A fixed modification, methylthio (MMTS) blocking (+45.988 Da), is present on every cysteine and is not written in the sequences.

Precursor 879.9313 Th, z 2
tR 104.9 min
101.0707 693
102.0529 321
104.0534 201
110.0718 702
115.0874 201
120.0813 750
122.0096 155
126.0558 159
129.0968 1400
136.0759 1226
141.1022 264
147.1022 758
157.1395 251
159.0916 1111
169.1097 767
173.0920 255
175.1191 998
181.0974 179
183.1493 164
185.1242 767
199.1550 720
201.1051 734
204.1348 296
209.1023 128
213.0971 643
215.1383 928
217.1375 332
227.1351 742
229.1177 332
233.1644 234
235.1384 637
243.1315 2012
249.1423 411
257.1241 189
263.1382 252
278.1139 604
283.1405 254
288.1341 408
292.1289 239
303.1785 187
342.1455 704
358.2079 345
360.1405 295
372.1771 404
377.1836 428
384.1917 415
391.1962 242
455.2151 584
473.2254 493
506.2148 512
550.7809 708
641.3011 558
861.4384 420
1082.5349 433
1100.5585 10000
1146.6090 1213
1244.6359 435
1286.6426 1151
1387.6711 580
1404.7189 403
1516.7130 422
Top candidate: IEETWPESEELLQR, probability 0.90
Mods: none
Chemical formula: C77H119N19O28
Matched intensity: 52%
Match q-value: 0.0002
Order taken from the database: I1-E2, P6-L12
Identified fragments:
101.0707 693 imm Q
102.0529 321 ?
104.0534 201 ?
110.0718 702 ?
115.0874 201 ?
120.0813 750 ?
122.0096 155 ?
126.0558 159 ?
129.0968 1400 ?
136.0759 1226 ?
141.1022 264 ?
147.1022 758 ?
157.1395 251 ?
159.0916 1111 imm W
169.1097 767 ?
173.0920 255 ?
175.1191 998 y1
181.0974 179 ?
183.1493 164 ?
185.1242 767 ?
199.1550 720 ?
201.1051 734 ?
204.1348 296 ?
209.1023 128 ?
213.0971 643 ?
215.1383 928 a2
217.1375 332 ?
227.1351 742 ?
229.1177 332 ?
233.1644 234 ?
235.1384 637 ?
243.1315 2012 b2
249.1423 411 ?
257.1241 189 ?
263.1382 252 ?
278.1139 604 ?
283.1405 254 ?
288.1341 408 TW internal
292.1289 239 ?
303.1785 187 y2
342.1455 704 ?
358.2079 345 ?
360.1405 295 EET internal
372.1771 404 b3
377.1836 428 ?
384.1917 415 ?
391.1962 242 ?
455.2151 584 b4-H2O
473.2254 493 b4
506.2148 512 ?
550.7809 708 y9++
641.3011 558 b5-H2O
861.4384 420 ?
1082.5349 433 y9-H2O
1100.5585 10000 y9
1146.6090 1213 ?
1244.6359 435 ?
1286.6426 1151 y10
1387.6711 580 y11
1404.7189 403 ?
1516.7130 422 y12

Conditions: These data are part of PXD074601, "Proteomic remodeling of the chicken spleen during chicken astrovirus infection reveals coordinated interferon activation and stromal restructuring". Organism(s): Gallus gallus. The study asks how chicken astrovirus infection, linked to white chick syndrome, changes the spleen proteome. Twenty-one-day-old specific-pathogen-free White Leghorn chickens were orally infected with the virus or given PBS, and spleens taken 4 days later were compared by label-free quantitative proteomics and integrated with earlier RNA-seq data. Conditions of this sample: strain: specific-pathogen-free White Leghorn; material: spleen; time: 4 days post-infection. Proteolysis: trypsin. Measurements were performed with Q Exactive as the instrument.